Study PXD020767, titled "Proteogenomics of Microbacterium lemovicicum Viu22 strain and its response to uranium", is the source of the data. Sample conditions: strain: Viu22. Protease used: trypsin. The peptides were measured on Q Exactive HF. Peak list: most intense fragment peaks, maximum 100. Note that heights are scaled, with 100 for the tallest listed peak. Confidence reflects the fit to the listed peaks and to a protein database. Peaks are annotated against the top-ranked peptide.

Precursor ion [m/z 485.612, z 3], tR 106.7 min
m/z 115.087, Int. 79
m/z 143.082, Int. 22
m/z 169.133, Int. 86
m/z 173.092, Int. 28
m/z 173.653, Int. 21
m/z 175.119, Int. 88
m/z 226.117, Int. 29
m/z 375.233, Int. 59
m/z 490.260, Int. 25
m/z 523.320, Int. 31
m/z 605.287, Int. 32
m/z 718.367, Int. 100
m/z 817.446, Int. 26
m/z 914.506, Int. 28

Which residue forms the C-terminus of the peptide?
Arginine, R.

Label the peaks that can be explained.
115.087 a2 | 143.082 b2 | 173.092 AT internal | 175.119 y1 | 226.117 b3-H2O | 375.233 y3 | 490.260 y4 | 523.320 b6-H2O | 605.287 y5 | 718.367 y6 | 817.446 y7 | 914.506 y8

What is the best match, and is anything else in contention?
AATALLPVLDDLSR, 0.99

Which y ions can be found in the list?
y1, y3, y4, y5, y6, y7 and y8.

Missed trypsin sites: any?
No site was missed.

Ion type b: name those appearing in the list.
b2.